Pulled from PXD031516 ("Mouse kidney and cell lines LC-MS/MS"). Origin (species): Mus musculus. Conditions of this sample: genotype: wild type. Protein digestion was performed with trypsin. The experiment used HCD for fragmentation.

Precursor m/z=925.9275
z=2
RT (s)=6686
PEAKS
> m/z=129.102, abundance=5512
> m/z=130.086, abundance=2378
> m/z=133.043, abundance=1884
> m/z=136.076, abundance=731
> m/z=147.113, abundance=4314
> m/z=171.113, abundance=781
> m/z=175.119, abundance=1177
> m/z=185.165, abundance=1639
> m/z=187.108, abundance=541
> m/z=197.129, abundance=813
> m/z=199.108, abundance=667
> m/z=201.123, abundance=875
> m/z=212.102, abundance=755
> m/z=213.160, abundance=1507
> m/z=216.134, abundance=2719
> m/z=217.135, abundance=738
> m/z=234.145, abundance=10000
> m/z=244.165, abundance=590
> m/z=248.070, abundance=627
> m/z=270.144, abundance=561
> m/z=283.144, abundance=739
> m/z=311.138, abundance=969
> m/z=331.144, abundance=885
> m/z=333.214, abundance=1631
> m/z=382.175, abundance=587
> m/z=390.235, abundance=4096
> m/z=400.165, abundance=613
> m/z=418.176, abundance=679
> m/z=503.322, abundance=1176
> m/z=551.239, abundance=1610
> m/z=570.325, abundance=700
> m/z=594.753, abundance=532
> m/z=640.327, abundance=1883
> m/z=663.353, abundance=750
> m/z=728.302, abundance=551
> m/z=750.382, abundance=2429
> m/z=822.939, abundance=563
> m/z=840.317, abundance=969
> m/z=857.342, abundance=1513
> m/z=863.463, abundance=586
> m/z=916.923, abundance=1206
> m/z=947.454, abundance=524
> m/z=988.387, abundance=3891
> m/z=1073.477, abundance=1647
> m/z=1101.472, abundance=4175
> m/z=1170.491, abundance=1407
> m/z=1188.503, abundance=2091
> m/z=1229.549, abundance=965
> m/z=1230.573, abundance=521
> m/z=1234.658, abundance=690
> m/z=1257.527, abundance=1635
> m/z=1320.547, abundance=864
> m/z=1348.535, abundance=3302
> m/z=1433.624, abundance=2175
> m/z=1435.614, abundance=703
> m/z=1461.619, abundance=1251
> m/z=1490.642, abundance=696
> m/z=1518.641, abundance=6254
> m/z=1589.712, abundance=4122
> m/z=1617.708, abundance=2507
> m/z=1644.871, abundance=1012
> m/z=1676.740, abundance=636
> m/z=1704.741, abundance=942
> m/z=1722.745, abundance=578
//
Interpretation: C(pyrocam)AEIDREMISC(cam)LGVSK [70%]
Measured neutral mass: 1849.840 Da
Fragment ions: y1-H2O (129.10), y1-NH3 (130.09), immonium C(cam) (133.04), y1 (147.11), int LG (171.11), int VS (187.11), int IS (201.12), y2-H2O (216.13), y2-H2O iso1 (217.14), y2 (234.15), int SC(cam) (248.07), int C(cam)LG (331.14), y3 (333.21), y4 (390.24), int SC(cam)LG (418.18), y5 (503.32), b9++ (551.24), b10++ (594.75), y11++ (640.33), y6 (663.35), b6 (728.30), y7 (750.38), b7-NH3 (840.32), b7 (857.34), y8 (863.46), prec-H2O++ (916.92), b8 (988.39), a9 (1073.48), b9 (1101.47), b10-H2O (1170.49), b10 (1188.50), a11 (1320.55), b11 (1348.54), a12 (1433.62), b12 (1461.62), a13 (1490.64), b13 (1518.64), a14 (1589.71), b14 (1617.71), a15 (1676.74), b15 (1704.74)